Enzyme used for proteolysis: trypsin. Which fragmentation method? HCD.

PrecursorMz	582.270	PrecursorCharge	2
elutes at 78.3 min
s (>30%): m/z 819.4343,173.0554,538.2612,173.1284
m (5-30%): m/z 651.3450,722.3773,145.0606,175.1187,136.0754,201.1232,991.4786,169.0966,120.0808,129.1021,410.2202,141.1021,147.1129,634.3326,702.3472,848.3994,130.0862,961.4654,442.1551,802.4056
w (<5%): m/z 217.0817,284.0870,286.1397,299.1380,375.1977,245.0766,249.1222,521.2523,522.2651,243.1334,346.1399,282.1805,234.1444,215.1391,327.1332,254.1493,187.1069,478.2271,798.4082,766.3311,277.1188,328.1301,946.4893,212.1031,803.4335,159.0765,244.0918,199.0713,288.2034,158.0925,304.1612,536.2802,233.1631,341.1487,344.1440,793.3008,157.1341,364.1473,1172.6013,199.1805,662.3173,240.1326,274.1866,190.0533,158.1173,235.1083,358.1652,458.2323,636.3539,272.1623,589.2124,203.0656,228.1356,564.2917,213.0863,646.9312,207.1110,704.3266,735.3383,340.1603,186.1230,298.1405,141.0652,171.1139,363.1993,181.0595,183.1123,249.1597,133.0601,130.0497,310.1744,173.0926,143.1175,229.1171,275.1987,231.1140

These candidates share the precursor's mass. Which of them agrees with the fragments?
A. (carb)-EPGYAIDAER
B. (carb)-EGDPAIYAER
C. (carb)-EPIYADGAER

B = (carb)-EGDPAIYAER. How many b and y ions does each candidate match? 6 for A, 11 for B and 5 for C.

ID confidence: 0.99
Labelled peaks: y1+ +R = 175.1187 | y2+ +E = 304.1612 | y3+ +A = 375.1977 | y4+ +Y = 538.2612 | y5+ +I = 651.3450 | y6+ +A = 722.3773 | y7+ +P = 819.4343 | y7++ = 410.2202 | y9+ +GD = 991.4786 | b1+ +(carb)-E = 173.0554 | b4+ +GDP = 442.1551 | y1-NH3+ = 158.0925 | y7-NH3+ = 802.4056 | a1+ = 145.0606 | internal PA-CO = 141.1021 | internal PA = 169.0966 | internal YA-CO = 207.1110 | internal DP = 213.0863 | internal YA = 235.1083 | internal PAI = 282.1805 | internal YAE-H2O = 346.1399 | internal YAE = 364.1473 | imm Y = 136.0754